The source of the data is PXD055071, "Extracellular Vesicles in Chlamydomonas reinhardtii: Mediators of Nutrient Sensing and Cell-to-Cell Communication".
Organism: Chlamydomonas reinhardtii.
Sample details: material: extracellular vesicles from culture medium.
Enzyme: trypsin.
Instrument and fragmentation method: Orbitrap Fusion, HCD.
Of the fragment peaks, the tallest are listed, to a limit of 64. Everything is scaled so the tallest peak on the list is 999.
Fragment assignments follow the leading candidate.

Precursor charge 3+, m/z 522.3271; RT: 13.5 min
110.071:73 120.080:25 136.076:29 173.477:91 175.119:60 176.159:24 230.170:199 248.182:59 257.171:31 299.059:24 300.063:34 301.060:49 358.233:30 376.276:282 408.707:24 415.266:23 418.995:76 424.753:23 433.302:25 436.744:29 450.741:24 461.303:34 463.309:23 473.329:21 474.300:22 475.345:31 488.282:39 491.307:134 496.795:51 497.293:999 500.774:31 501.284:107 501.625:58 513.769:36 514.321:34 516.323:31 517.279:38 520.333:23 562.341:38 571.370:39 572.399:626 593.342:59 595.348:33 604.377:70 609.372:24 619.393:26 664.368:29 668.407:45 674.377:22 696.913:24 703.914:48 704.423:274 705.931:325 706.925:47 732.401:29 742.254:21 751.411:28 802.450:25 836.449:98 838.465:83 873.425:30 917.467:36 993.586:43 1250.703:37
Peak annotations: 376.276 [y1 +K[TMT6plex]]; 475.345 [y2 +V]; 572.399 [y3 +P]; 604.377 [y6^2 +K[TMT6plex]YD]; 358.233 [b1 +[TMT6plex]-Q]; 993.586 [b4 +K[TMT6plex]YD]; 497.293 [b4^2]; 595.348 [b6^2 +PV]; 516.323 [precursor-H2O^3]; 136.076 [imm Y]; 230.170 [whole tag]
Matches: {"[TMT6plex]-QK[TMT6plex]YDPVK[TMT6plex]": "80%"}